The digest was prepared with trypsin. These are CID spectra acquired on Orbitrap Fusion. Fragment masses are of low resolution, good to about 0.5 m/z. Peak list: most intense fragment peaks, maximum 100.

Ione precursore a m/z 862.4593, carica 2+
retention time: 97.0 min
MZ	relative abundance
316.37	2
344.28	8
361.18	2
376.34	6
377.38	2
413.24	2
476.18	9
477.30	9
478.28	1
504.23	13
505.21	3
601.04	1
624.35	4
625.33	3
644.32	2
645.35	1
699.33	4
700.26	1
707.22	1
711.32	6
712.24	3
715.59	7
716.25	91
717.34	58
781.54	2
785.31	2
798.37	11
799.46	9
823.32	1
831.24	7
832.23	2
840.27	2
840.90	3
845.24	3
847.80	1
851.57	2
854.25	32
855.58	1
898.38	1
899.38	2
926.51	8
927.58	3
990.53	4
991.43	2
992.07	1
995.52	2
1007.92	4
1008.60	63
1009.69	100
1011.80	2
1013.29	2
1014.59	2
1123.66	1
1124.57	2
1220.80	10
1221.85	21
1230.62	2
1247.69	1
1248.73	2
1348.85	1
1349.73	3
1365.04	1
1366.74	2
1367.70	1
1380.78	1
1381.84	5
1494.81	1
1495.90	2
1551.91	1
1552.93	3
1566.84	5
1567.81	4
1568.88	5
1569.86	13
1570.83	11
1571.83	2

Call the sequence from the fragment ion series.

The neutral mass of the precursor (m/z 862.4593, 2+) is 1722.904 Da.

y series | from C-terminus | start H2O + H+ (19.018):
y1 376.34: +357.32 = K(+229.16)
y2 477.30: +100.96 = T
y3 624.35: +147.05 = F
y4 711.32: +86.97 = S
y5 798.37: +87.05 = S
y7 1008.60: +210.23 = a mass that would fit L/I + P
y9 1220.80: +212.20 = a mass that would fit D + P, or L/I + V
Spacing between the final y ion and MH+: 503.11 = a mass that would fit C(+57.02) + N, or H + H, after taking off the terminal +229.16

b ladder (N-terminus first), start = proton (1.007):
b1 344.28: +343.27 = N with the terminal +229.16
b2 504.23: +159.95 = C(+57.02)
b4 716.25: +212.02 = a mass that would fit D + P, or L/I + V
b6 926.51: +210.26 = a mass that would fit L/I + P

These steps get as far as (tmt)-NC(cam)(212.02 Da)(210.26 Da)SSFTK(tmt), leaving the gaps open.

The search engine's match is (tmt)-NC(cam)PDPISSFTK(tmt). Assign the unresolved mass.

Gap 212.02 -> PD (212.080)
Gap 210.26 -> PI (210.137)
Peptide mass: 1722.902 Da (calculated).

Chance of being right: 99%
Explained peaks: b4 (716.25) | y7 (1008.60) | b2 (504.23) | y5 (798.37) | y9 (1220.80) | y2 (477.30) | a2 (476.18) | b1 (344.28) | b6 (926.51) | y1 (376.34) | y4 (711.32) | b4-NH3 (699.33) | y7-H2O (990.53) | y3 (624.35) | y4 isotope (712.24) | b2 isotope (505.21) | b6 isotope (927.58) | y1 isotope (377.38) | y5-NH3 (781.54) | y7-H2O isotope (991.43) | y2 isotope (478.28) | b4-NH3 isotope (700.26)